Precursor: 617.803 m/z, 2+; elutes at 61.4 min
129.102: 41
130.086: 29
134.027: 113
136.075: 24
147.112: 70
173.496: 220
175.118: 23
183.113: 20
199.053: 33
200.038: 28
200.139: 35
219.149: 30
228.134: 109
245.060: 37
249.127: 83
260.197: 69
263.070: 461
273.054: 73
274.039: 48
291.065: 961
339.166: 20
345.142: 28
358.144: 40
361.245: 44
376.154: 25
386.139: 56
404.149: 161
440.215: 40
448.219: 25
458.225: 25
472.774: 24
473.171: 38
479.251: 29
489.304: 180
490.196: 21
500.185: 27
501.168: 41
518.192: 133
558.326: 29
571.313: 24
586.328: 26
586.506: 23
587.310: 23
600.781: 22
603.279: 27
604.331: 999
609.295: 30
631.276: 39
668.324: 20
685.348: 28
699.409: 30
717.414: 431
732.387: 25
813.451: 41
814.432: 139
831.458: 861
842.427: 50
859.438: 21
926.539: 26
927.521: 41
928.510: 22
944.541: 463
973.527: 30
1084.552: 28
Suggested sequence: C[Carboxymethyl]EININ[Deamidated]GATLK
Assignment confidence: very high, 99%
Alternatives: none found
Modifications: carboxymethylation on C1 and deamidation on N6 | Monoisotopic mass: 1233.5911 Da | Cleavages seen: 8 of 10 | Measured neutral mass: 1233.591 Da
Labelled peaks:
147.112: y1+
260.197: y2+
361.245: y3+
489.304: y5+
604.331: y6+
717.414: y7+
831.458: y8+
944.541: y9+
472.774: y9++
291.065: b2+
404.149: b3+
518.192: b4+
631.276: b5+
129.102: y1-H2O+
130.086: y1-NH3+
587.310: y6-NH3+
699.409: y7-H2O+
813.451: y8-H2O+
814.432: y8-NH3+
926.539: y9-H2O+
927.521: y9-NH3+
273.054: b2-H2O+
386.139: b3-H2O+
500.185: b4-H2O+
501.168: b4-NH3+
134.027: a1+
263.070: a2+
376.154: a3+
490.196: a4+
603.279: a5+
609.295: precursor-NH3++
200.139: int(IN-CO)
228.134: int(IN)
345.142: int(N[Deamidated]GAT)

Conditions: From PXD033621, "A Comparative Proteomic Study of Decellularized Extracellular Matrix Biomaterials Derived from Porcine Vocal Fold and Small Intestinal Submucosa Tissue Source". Source species: Sus scrofa. Experimental condition: material: small intestinal submucosa; treatment: decellularized (commercial). Digestion was done with trypsin. Recorded on Orbitrap Fusion.